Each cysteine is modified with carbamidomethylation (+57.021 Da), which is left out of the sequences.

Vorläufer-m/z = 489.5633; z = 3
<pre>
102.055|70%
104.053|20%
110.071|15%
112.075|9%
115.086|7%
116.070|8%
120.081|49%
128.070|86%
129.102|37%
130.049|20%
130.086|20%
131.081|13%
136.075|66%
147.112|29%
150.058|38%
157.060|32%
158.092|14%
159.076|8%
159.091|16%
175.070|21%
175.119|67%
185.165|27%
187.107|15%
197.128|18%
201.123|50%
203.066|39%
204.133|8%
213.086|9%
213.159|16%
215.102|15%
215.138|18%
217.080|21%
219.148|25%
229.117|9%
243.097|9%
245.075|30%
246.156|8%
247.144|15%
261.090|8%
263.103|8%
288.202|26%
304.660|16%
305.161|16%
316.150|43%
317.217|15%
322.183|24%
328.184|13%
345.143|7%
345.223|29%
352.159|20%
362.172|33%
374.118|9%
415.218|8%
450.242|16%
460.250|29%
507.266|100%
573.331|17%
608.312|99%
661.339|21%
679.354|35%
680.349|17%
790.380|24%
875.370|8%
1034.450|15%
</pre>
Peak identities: imm(E) = 102.055 | imm(F) = 120.081 | y1-NH3 = 158.092 | a2 = 175.070 | y1 = 175.119 | b2 = 203.066 | y5++ = 304.660 | y2-NH3 = 305.161 | b3 = 316.150 | y2 = 322.183 | int(DLV) = 328.184 | int(N[+0.9840]EE) = 374.118 | b4 = 415.218 | y3 = 450.242 | y4 = 507.266 | y5 = 608.312 | y6-H2O = 661.339 | y6 = 679.354 | y7-H2O = 790.380 | y9-H2O = 1034.450
Proposed peptide: SDLVN[+0.9840]EEATGQFR (98%)
Modifications: deamidation on N5
Formula: C61H95N17O25
Monoisotopic mass: 1465.6685 Da
Precursor mass error: -0.3 ppm
Protein match: Cell adhesion molecule CEACAM5 (CEACAM5, P06731)
Residues: 127-139
Organism: Homo sapiens
Precursor neutral mass: 1465.668 Da
Residues whose order the peaks leave open: S1-D2, N5-E7

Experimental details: The material is from Homo sapiens. The digest was prepared with trypsin. Peptide fragmentation: HCD.